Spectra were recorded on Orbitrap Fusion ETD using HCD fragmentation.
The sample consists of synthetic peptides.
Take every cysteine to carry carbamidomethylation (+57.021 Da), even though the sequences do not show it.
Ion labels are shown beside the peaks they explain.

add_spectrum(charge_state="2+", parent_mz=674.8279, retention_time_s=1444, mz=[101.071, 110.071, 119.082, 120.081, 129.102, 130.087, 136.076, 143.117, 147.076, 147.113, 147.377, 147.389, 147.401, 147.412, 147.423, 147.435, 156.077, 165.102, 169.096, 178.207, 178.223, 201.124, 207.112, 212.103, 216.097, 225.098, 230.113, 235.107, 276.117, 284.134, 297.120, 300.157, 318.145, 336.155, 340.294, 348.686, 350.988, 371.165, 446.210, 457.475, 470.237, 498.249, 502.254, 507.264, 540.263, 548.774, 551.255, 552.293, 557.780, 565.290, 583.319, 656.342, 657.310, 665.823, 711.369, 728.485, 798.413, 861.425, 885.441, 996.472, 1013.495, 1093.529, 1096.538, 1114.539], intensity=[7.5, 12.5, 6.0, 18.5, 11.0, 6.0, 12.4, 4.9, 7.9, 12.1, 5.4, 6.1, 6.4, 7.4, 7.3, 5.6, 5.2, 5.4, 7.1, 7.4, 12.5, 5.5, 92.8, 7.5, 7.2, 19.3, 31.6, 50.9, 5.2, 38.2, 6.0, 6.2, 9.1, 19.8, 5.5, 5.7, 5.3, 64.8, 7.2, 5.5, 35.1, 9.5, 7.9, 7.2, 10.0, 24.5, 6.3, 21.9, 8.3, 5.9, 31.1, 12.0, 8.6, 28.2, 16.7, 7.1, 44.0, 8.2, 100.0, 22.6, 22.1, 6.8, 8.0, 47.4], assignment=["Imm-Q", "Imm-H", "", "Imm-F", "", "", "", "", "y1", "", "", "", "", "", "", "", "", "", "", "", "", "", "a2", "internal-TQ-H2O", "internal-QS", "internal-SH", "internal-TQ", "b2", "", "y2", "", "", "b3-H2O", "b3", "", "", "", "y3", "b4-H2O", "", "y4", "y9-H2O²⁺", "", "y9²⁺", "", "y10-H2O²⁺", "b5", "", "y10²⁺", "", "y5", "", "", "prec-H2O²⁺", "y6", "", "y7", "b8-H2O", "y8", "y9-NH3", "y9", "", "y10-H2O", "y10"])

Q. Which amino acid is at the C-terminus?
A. Glutamine, i.e. Q.

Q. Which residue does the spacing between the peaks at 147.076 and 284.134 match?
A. The match is histidine (H): gap 137.058, residue mass 137.059.

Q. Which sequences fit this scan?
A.
1. SFTQSSQLVSHQ: high

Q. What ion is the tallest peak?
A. The ion at m/z 885.441 is y8, corresponding to the last 8 residues (SSQLVSHQ), charge 1+.

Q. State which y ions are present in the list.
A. y1, y2, y3, y4, y5, y6, y7, y8, y9 and y10.

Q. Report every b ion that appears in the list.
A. b2, b3 and b5.

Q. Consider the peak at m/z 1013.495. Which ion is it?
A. m/z: 1013.495 | Ion: y9 | Description: the last 9 residues (QSSQLVSHQ), charge 1+